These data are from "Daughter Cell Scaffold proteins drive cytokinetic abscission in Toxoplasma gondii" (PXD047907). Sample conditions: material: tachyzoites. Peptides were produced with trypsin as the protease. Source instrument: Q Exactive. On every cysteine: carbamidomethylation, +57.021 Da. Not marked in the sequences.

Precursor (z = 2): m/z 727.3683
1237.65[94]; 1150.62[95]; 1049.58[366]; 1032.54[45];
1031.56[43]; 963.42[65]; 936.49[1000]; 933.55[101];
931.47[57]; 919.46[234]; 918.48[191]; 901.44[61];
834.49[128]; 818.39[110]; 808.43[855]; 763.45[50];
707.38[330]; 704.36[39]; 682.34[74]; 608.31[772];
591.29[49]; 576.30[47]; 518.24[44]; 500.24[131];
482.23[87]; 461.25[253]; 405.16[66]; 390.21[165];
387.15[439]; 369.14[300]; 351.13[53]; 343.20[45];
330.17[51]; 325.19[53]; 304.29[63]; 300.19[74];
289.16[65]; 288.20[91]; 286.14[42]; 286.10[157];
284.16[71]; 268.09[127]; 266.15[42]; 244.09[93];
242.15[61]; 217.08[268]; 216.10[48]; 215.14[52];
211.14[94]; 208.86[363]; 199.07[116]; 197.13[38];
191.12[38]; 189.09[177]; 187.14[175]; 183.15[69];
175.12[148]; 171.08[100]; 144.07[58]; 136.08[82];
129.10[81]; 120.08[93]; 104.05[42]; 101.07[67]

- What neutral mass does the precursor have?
  1452.722 Da, found by subtracting 1.00728 from the m/z and multiplying the difference by 2.

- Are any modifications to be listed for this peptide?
  No, none to report.

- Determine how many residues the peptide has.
  Number of residues: 13.

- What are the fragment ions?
  y1 +R (175.12); y2 +N (289.16); y3 +T (390.21); y4 +A (461.25); y5 +F (608.31); y6 +V (707.38); y7 +T (808.43); y8 +Q (936.49); y9 +L (1049.58); y10 +T (1150.62); y11 +S (1237.65); b2 +DT (217.08); b4 +ST (405.16); y5-17 (591.29); y8-18 (918.48); y8-17 (919.46); y9-18 (1031.56); y9-17 (1032.54); b2-18 (199.07); b3-18 (286.10); b4-18 (387.15); b5-18 (500.24); a2 (189.09); int. TL-28 (187.14); int. TL-18 (197.13); int. TL (215.14); int. TN (216.10); int. LQ (242.15); int. TLQ-18 (325.19); int. TLQ (343.20); immonium Q (101.07); immonium F (120.08)

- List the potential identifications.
  DTSTLQTVFATNR - 99%

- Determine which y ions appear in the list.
  y1, y2, y3, y4, y5, y6, y7, y8, y9, y10 and y11.

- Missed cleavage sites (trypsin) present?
  Zero missed sites.

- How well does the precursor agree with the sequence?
  The m/z should be 727.3677 in theory, so the error is +0.8 ppm.

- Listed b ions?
  b2 and b4.